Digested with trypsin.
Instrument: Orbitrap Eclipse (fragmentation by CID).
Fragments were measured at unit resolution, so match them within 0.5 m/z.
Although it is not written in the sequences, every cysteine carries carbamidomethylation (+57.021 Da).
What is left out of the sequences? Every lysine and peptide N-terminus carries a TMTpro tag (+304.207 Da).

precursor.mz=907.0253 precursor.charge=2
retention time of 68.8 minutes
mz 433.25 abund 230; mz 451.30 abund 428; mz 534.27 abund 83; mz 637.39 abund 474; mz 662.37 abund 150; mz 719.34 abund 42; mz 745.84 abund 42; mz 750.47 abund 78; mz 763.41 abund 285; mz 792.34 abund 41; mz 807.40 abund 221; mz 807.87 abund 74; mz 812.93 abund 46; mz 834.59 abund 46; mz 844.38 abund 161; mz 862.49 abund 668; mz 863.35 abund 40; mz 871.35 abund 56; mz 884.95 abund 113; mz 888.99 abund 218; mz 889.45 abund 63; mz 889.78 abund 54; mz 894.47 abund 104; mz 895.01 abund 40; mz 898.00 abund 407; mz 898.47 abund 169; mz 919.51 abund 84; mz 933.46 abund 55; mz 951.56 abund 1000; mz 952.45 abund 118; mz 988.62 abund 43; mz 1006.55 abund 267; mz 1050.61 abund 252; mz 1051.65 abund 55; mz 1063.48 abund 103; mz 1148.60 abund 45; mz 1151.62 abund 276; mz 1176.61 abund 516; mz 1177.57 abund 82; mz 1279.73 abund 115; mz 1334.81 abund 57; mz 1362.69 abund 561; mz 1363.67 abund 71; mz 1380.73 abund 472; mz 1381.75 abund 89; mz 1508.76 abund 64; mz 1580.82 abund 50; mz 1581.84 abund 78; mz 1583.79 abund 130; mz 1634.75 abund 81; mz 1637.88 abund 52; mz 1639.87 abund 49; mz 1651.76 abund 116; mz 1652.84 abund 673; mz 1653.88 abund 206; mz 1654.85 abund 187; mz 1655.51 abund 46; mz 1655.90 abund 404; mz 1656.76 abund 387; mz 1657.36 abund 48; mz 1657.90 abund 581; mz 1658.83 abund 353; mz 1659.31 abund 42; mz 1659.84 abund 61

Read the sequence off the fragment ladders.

With m/z 907.0253 and charge 2+, the precursor has a neutral mass of 1812.036 Da.

The y ladder begins at 19.018 (water plus a proton) and is read from the C-terminus:
y1 451.30: +432.28 = K(+304.21)
y2 637.39: +186.09 = W
y3 750.47: +113.08 = L/I
y4 807.40: +56.93 = G
y5 894.47: +87.07 = S
y6 951.56: +57.09 = G
y7 1050.61: +99.05 = V
y8 1151.62: +101.01 = T
y9 1279.73: +128.11 = Q
y10 1380.73: +101.00 = T
Spacing between the final y ion and MH+: 432.31 = Q with the terminal +304.21

The b series is read from the N-terminus and starts from a proton (1.007):
b1 433.25: +432.24 = Q with the terminal +304.21
b2 534.27: +101.02 = T
b3 662.37: +128.10 = Q
b4 763.41: +101.04 = T
b5 862.49: +99.08 = V
b6 919.51: +57.02 = G
b7 1006.55: +87.04 = S
b8 1063.48: +56.93 = G
b9 1176.61: +113.13 = L/I
b10 1362.69: +186.08 = W
From the last b ion up to MH+ less water: 432.34 = K(+304.21)

Peptide match QTQTVGSGLWK; calc. mass 1812.039 Da. The masses do not tell L from I, so that choice is not read from the ladders.

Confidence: 0.99
Peak labels:
| m/z | ion |
|---|---|
| 951.56 | y6 |
| 862.49 | b5 |
| 1362.69 | b10 |
| 1176.61 | b9 |
| 637.39 | y2 |
| 1380.73 | y10 |
| 451.30 | y1 |
| 898.00 | prec-H2O^2 |
| 763.41 | b4 |
| 1151.62 | y8 |
| 1006.55 | b7 |
| 1050.61 | y7 |
| 433.25 | b1 |
| 807.40 | y4 |
| 844.38 | b5-H2O |
| 662.37 | b3 |
| 952.45 | y6+i |
| 1279.73 | y9 |
| 894.47 | y5 |
| 1063.48 | b8 |
| 1381.75 | y10+i |
| 919.51 | b6 |
| 534.27 | b2 |
| 1177.57 | b9+i |
| 750.47 | y3 |
| 1334.81 | a10 |
| 1051.65 | y7+i |
| 933.46 | y6-H2O |
| 1148.60 | a9 |
| 988.62 | b7-H2O |
| 863.35 | b5+i |